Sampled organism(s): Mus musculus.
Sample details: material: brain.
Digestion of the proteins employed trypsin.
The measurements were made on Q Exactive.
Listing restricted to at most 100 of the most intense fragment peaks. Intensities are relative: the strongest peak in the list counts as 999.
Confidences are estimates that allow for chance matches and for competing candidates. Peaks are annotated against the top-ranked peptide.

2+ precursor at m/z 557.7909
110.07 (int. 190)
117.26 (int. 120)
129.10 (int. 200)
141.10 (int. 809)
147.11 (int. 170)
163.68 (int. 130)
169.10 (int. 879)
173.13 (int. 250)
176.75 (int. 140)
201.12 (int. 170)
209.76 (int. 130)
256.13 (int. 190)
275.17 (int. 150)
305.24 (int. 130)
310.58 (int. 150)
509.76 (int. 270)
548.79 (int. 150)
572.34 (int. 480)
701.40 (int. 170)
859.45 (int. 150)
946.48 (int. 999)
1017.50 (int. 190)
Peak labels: 147.11 y1 +K, 275.17 y2 +Q, 572.34 y5 +PTV, 859.45 y8 +SAE, 946.48 y9 +S, 169.10 b2 +PA, 256.13 b3 +S, 129.10 y1-H2O, 141.10 a2, 548.79 prec-H2O²⁺, 173.13 int TV-CO, 201.12 int TV
Top hit: PASSAEPTVQK, probability 99%
Mods: none | Elemental formula: C47H79N13O18 | Monoisotopic mass: 1113.5666 Da | Error: +0.6 ppm | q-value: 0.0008 | Protein's organism: Mus musculus | Order taken from the database: P1-A2, S4-E6, P7-V9